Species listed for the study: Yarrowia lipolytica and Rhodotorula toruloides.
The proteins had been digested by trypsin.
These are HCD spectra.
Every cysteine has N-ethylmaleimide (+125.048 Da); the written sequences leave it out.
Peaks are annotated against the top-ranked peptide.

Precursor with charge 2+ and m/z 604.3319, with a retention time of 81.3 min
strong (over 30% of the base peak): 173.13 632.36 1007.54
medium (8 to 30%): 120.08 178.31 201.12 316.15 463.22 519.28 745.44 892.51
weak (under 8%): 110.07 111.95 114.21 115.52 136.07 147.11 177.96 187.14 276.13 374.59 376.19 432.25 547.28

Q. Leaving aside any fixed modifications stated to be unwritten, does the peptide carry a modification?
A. No, there is none to report.

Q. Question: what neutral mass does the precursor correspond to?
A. 1206.649 Da, where the mass equals 2 times (m/z − 1.00728).

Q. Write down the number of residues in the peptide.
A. 11 residues long.

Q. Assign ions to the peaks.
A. 147.11 y1; 432.25 y4; 519.28 y5; 632.36 y6; 745.44 y7; 892.51 y8; 1007.54 y9; 201.12 b2; 316.15 b3; 463.22 b4; 173.13 a2; 376.19 internal-IDF; 120.08 Imm-F

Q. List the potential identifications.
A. SIDFILSGEVK
Chance of being right: 0.99
Close rivals: none close

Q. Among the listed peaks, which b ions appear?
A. b2, b3 and b4.

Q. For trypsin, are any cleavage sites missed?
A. None were missed.